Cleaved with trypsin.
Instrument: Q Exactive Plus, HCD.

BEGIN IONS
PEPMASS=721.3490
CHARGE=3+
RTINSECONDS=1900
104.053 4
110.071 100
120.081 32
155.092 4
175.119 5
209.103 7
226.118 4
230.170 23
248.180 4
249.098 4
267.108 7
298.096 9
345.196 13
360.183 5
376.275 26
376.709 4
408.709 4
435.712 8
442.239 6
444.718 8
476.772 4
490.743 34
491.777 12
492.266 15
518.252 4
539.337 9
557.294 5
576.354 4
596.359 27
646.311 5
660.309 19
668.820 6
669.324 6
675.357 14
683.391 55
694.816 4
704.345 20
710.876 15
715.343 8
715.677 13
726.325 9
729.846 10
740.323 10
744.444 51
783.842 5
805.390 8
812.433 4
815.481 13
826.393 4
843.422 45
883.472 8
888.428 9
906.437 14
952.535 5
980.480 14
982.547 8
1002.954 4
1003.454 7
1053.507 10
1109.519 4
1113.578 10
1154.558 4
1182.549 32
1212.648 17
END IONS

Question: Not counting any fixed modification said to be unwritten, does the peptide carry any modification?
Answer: Yes. Modification list: a TMT 6/10/11-plex tag on the N-terminus, carbamidomethylation on C10 and a TMT 6/10/11-plex tag on K14.

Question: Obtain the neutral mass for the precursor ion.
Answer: Neutral mass: 2161.025 Da; formula: (m/z − 1.00728) × 3.

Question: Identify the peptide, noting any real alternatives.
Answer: {"[TMT6plex]-DFPDTTFEHC[Carbamidomethyl]SGYK[TMT6plex]": 0.99}

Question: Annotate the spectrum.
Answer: immonium H (110.071), immonium F (120.081), tag ion (230.170), int. EH-H2O (249.098), int. EH (267.108), int. HC[Carbamidomethyl] (298.096), b1 (345.196), y1 (376.275), y6(2+) (490.743), b2 (492.266), y2 (539.337), y3 (596.359), b9(2+) (660.309), y4 (683.391), b4 (704.345), p-H2O(3+) (715.343), p-NH3(3+) (715.677), y10(2+) (729.846), b10(2+) (740.323), b11(2+) (783.842), b5 (805.390), y5-NH3 (826.393), y5 (843.422), b6-H2O (888.428), b6 (906.437), y6 (980.480), b7 (1053.507), y7 (1109.519), a8 (1154.558), b8 (1182.549)

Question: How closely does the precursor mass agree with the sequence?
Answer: m/z calculated: 721.3470. Resulting error: +2.8 ppm.

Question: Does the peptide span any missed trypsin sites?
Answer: Zero missed sites.

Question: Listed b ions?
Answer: b1, b2, b4, b5, b6, b7, b8, b9, b10 and b11.

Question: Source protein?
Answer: BMP family ABC transporter substrate-binding protein (E8L03_18100, A0ABX6NJ83), residues 113 to 126 (other genes whose proteins hold it: 1).